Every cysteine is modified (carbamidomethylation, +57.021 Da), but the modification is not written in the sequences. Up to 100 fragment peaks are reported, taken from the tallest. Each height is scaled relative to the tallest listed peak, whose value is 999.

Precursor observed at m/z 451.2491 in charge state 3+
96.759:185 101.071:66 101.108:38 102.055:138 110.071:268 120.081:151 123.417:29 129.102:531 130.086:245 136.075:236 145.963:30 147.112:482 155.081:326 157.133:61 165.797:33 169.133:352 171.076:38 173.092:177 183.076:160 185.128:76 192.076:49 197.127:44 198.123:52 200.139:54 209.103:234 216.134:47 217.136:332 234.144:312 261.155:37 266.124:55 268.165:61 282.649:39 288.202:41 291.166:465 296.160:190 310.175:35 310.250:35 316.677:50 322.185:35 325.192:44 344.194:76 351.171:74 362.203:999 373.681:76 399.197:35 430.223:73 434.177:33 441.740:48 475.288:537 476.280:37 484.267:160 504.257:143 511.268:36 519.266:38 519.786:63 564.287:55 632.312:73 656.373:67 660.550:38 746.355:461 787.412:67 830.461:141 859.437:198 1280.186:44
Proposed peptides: {"EALAHQNLLAGSK": "very high, 99%"}
Mods: none
Molecular formula: C58H98N18O19
Calculated monoisotopic mass: 1350.7256 Da
Source protein: Reticulocalbin-3 (TRIADDRAFT_37183, B3RNM3)
Order not shown by the fragments: E1-L3, H5-L8
Peak annotations:
  101.071 immonium Q
  101.108 immonium K
  102.055 a1
  110.071 immonium H
  129.102 y1-18
  130.086 y1-17
  147.112 y1
  157.133 internal AL-28
  173.092 a2
  183.076 b2-18
  185.128 internal AL
  209.103 internal AH
  216.134 y2-18
  234.144 y2
  266.124 internal HQ
  291.166 y3
  296.160 b3-18
  322.185 internal LAH
  344.194 y4-18
  362.203 y4
  373.681 b7-18^2
  430.223 b8-18^2
  475.288 y5
  484.267 y9^2
  504.257 b5-18
  511.268 y10-17^2
  519.786 y10^2
  632.312 b6-18
  746.355 b7-18
  859.437 b8-18

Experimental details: The sample comes from Trichoplax sp. H2. Experimental condition: material: whole animals. Proteins were cut into peptides with trypsin. Acquired on Q Exactive with HCD.